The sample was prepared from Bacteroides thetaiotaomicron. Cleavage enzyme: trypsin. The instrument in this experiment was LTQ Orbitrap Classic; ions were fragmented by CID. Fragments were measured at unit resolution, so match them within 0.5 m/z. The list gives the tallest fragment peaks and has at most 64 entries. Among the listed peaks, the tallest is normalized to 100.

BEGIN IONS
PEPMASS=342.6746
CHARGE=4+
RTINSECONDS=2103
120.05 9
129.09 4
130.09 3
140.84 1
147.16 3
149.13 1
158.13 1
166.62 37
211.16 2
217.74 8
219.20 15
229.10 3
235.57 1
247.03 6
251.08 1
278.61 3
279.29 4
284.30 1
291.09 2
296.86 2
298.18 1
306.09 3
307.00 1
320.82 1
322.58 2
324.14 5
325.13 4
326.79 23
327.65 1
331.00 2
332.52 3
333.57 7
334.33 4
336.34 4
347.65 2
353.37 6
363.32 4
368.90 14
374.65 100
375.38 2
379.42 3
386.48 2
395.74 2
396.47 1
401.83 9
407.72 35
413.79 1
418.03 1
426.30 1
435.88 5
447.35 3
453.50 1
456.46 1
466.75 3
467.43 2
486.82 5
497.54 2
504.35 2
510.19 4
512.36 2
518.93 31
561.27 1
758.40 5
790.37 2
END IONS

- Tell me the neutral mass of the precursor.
  1366.669 Da, from (m/z − 1.00728) × 4.

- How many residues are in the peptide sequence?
  11 residues.

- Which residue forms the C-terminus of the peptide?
  Lysine (K)

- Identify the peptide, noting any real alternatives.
    FVNHLM[Oxidation]YDGKK (confident)

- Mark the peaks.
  {"y9 3+": 374.65, "y3 2+": 166.62, "y10 3+": 407.72, "b8 2+": 518.93, "a2": 219.20, "y9-H2O 3+ or y9-NH3 3+": 368.90, "imm F": 120.05, "b2": 247.03, "y7 2+": 435.88, "b6": 758.40, "y1": 147.16, "b2-H2O": 229.10, "y4": 447.35}

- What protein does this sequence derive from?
  Small ribosomal subunit protein uS7 (rpsG, Q8A473), residues 25 to 35.

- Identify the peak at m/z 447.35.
  m/z 447.35: y4, the last 4 residues (DGKK), charge 1+.

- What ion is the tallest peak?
  The peak at m/z 374.65 is the ion y9 3+, which here means the last 9 residues (NHLMYDGKK), charge 3+.

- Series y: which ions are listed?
  y1, y3, y4, y7, y9 and y10.